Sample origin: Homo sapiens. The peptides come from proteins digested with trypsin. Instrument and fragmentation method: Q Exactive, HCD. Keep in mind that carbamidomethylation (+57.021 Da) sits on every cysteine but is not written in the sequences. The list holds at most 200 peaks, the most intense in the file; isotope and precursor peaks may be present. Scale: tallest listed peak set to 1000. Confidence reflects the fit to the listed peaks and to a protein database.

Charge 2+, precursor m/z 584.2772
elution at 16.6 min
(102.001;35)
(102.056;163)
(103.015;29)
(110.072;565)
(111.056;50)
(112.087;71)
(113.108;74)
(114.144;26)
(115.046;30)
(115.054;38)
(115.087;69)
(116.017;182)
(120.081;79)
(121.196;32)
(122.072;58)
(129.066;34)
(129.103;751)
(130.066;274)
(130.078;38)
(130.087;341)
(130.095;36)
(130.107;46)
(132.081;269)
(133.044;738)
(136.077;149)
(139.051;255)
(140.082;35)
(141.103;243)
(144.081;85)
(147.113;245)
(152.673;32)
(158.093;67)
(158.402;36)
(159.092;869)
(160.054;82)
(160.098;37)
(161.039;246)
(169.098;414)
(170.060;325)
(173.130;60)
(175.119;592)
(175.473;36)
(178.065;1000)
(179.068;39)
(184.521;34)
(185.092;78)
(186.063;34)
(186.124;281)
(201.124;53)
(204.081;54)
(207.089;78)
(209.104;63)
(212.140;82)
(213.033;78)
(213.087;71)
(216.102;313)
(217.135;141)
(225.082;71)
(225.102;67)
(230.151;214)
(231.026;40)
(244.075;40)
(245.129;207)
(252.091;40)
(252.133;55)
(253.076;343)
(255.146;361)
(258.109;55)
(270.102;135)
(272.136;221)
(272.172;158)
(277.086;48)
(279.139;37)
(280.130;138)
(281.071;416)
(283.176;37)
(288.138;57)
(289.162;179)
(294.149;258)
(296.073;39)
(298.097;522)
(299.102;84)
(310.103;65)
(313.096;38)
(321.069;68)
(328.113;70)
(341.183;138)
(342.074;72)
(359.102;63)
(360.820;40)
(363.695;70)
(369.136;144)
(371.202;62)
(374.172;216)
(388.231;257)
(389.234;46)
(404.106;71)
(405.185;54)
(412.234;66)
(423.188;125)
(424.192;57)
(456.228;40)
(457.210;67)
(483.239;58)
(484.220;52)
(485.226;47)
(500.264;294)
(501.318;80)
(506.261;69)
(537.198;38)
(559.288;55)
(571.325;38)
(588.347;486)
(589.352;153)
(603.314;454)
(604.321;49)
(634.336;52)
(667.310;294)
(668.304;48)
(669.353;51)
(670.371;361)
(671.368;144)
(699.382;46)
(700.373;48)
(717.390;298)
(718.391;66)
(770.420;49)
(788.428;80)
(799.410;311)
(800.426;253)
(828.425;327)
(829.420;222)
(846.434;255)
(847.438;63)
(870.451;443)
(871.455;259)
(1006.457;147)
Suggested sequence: CHAEGIPMPR, 0.90
Mods: only the fixed ones; Formula: C48H78N16O14S2; Monoisotopic mass: 1166.5325 Da; Mass error: +6.3 ppm; Explained intensity: 26%; Species: Homo sapiens; Neutral mass: 1166.540 Da; Stretches of unproven order: C1-H2, G5-I6, P7-M8
What each peak is: 175.119 is y1+ | 272.172 is y2+ | 500.264 is y4+ | 670.371 is y6+ | 799.410 is y7+ | 870.451 is y8+ | 298.097 is b2+ | 369.136 is b3+ | 158.093 is y1-NH3+ | 255.146 is y2-NH3+ | 483.239 is y4-NH3+ | 133.044 is a1+ | 270.102 is a2+ | 258.109 is internal AEG | 102.056 is immonium E | 110.072 is immonium H | 112.087 is immonium R-NH3 | 299.102 is b2+ iso1 | 671.368 is y6+ iso1 | 871.455 is y8+ iso1